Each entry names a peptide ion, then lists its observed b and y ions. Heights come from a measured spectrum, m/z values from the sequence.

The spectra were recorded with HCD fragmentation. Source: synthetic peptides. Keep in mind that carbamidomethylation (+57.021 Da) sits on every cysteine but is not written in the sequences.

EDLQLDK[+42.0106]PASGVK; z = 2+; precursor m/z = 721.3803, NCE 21
147.113 11 y_1
245.077 13 b_2
246.181 3 y_2
303.203 11 y_3
358.161 13 b_3
390.235 12 y_4
461.272 3 y_5
478.774 3 y_9++
486.219 31 b_4
542.803 26 y_10++
558.325 92 y_6
599.346 33 y_11++
656.859 2 y_12++
714.330 12 b_6
728.430 40 y_7
843.457 100 y_8
884.436 26 b_7
956.541 91 y_9
1052.526 3 b_9
1084.600 23 y_10
1139.558 3 b_10
1197.684 2 y_11
1295.648 7 b_12

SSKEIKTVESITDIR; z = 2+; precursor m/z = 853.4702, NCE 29
175.119 11 y_1
288.203 100 y_2
303.166 13 b_3
403.230 3 y_3
432.209 52 b_4
504.278 4 y_4
545.293 39 b_5
581.327 3 y_10++
617.362 2 y_5
637.869 3 y_11++
673.388 10 b_6
702.391 5 y_12++
704.394 15 y_6
709.872 1 b_13++
766.438 15 y_13++
774.436 8 b_7
809.954 3 y_14++
833.436 26 y_7
873.504 8 b_8
932.505 25 y_8
1002.547 7 b_9
1033.552 69 y_9
1089.579 2 b_10
1161.647 62 y_10
1202.663 3 b_11
1274.731 26 y_11
1303.710 1 b_12
1403.774 13 y_12
1418.737 21 b_13
1531.821 2 b_14

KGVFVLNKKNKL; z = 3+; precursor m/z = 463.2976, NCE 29
132.102 8 y_1
186.124 3 b_2
251.671 1 y_4++
260.197 8 y_2
285.192 5 b_3
315.719 4 y_5++
372.740 6 y_6++
374.240 8 y_3
429.282 10 y_7++
432.261 13 b_4
478.816 9 y_8++
502.335 18 y_4
507.827 2 b_9++
531.329 27 b_5
552.350 30 y_9++
564.848 24 b_10++
601.885 13 y_10++
628.896 11 b_11++
630.395 100 y_11++
644.413 8 b_6
744.473 23 y_6
758.456 3 b_7
857.557 14 y_7
886.551 3 b_8
956.625 5 y_8
1103.693 3 y_9

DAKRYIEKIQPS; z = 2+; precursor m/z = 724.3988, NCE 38
106.050 11 y_1
187.071 3 b_2
203.103 100 y_2
331.161 3 y_3
438.732 3 b_7++
471.267 10 b_4
502.780 27 b_8++
559.322 24 b_9++
567.319 1 y_9++
572.340 1 y_5
623.351 18 b_10++
634.331 7 b_5
671.878 1 b_11++
747.415 11 b_6
876.457 40 b_7
1004.552 41 b_8
1117.636 15 b_9
1245.695 21 b_10

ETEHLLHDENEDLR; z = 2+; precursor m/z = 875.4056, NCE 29
175.119 10 y_1
288.203 100 y_2
403.230 6 y_3
497.199 25 b_4
514.226 4 y_8++
610.283 35 b_5
627.310 2 y_10++
646.315 8 y_5
695.839 24 y_11++
723.367 22 b_6
760.360 4 y_12++
775.358 20 y_6
810.884 6 y_13++
860.426 8 b_7
890.385 25 y_7
975.453 8 b_8
1027.444 59 y_8
1104.496 4 b_9
1140.528 51 y_9
1253.612 24 y_10
1390.671 2 y_11
1462.608 22 b_12

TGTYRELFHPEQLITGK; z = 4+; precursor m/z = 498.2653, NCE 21
159.076 13 b_2
204.134 3 y_2
260.124 1 b_3
305.182 14 y_3
411.211 1 b_7++
418.266 8 y_4
443.256 36 y_8++
444.551 3 b_11+++
487.237 6 b_12+++
531.350 3 y_5
553.275 12 b_9++
577.646 16 y_14+++
585.319 1 y_10++
596.309 1 b_15+++
611.328 73 y_15+++
630.335 100 y_16+++
659.409 4 y_6
730.352 13 b_12++
786.894 13 b_13++
885.504 1 y_8
968.484 2 b_8

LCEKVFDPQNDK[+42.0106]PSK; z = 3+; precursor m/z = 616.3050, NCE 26
147.113 4 y_1
234.145 3 y_2
274.122 22 b_2
331.198 33 y_3
365.690 3 y_6++
389.202 2 b_6++
403.165 5 b_3
429.719 2 y_7++
446.715 20 b_7++
478.246 100 y_8++
495.242 7 b_8++
501.303 20 y_4
531.260 3 b_4
535.759 7 y_9++
559.271 10 b_9++
609.293 1 y_10++
630.328 13 b_5
673.806 2 b_11++
722.875 4 y_12++
730.373 68 y_6
758.859 3 b_12++
777.396 13 b_6
787.396 24 y_13++
850.901 1 b_14++
858.432 11 y_7
867.412 22 y_14++
892.423 61 b_7
955.484 27 y_8
989.476 4 b_8
1070.511 3 y_9
1117.535 3 b_9
1217.580 3 y_10
1316.648 1 y_11